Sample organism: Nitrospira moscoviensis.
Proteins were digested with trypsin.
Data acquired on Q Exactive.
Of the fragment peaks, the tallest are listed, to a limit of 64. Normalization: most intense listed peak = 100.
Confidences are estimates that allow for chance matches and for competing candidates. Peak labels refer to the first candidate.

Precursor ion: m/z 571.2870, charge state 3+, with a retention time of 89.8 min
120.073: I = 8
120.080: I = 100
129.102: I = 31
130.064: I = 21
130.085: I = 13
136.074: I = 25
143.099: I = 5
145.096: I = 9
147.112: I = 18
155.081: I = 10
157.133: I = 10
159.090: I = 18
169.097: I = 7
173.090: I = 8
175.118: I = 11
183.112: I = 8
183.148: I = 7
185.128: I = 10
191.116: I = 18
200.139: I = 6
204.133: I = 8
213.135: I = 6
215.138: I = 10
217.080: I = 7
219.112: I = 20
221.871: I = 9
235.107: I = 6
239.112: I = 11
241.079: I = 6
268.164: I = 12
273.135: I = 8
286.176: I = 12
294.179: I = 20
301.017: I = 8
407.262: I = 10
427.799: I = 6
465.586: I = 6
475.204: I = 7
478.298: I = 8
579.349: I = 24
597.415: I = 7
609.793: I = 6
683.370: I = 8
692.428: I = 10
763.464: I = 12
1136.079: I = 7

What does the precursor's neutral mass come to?
1710.839 Da, found by subtracting 1.00728 from the m/z and multiplying the difference by 3.

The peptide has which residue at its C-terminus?
K (lysine).

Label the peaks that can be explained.
ion	m/z
y1	147.112
y2	294.179
y3	407.262
y3^2+	204.133
y4	478.298
y5	579.349
y6	692.428
y7	763.464
b2	219.112
y1-18	129.102
y1-17	130.085
a2	191.116
AT-28 internal	145.096
AT-18 internal	155.081
AL-28 internal	157.133
AT internal	173.090
AL internal	185.128
LT internal	215.138
ALT-18 internal	268.164
ALT internal	286.176
F immonium	120.080

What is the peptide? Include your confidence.
FAATNEDEAALTALFK, 0.99

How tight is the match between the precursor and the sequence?
theoretical_mz=571.2894; error=-4.3 ppm.